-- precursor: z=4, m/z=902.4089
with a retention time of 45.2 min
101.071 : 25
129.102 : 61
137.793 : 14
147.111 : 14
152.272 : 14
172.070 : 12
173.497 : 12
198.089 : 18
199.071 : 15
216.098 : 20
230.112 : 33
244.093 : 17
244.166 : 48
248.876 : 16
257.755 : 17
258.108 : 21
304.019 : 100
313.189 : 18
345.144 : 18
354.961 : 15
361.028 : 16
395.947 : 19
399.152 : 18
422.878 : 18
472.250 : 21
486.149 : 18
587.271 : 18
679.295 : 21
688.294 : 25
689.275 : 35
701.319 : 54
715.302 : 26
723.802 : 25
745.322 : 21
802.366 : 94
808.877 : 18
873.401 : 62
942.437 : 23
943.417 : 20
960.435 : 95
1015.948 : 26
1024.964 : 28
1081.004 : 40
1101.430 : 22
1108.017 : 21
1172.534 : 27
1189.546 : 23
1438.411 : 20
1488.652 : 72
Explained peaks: y1 = 147.11; y2 = 244.17; y4 = 472.25; y5 = 587.27; y6 = 701.32; y7 = 802.37; y8 = 873.40; y9 = 960.44; y11 = 1189.55; y14 = 1488.65; y15^2 = 808.88; y20^2 = 1081.00; b2 = 258.11; b3 = 345.14; b6 = 689.28; y1-H2O = 129.10; y9-H2O = 942.44; y9-NH3 = 943.42; y11-NH3 = 1172.53; y19-NH3^2 = 1015.95; y21-NH3^2 = 1108.02; b10-H2O = 1101.43; a1 = 101.07; a2 = 230.11; SQ internal = 216.10; QD internal = 244.09; QAL internal = 313.19
Possible sequences:
1) QESTQDSQNTQQALQDSTKPSDTQSATNDNNPK (prob. 90%)
Calculated monoisotopic mass: 3605.5950 Da
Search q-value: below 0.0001
From protein: NADH-quinone oxidoreductase subunit I (nuoI, A0AAI8MM93)
Location: 197-229
Observed mass: 3605.606 Da

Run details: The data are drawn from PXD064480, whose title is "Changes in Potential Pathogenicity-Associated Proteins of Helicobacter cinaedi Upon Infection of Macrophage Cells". Organism(s): Helicobacter cinaedi CCUG 18818 = ATCC BAA-847. Recorded for this sample: strain: ATCC BAA-847. Protease: trypsin. The instrument in this experiment was Q Exactive HF.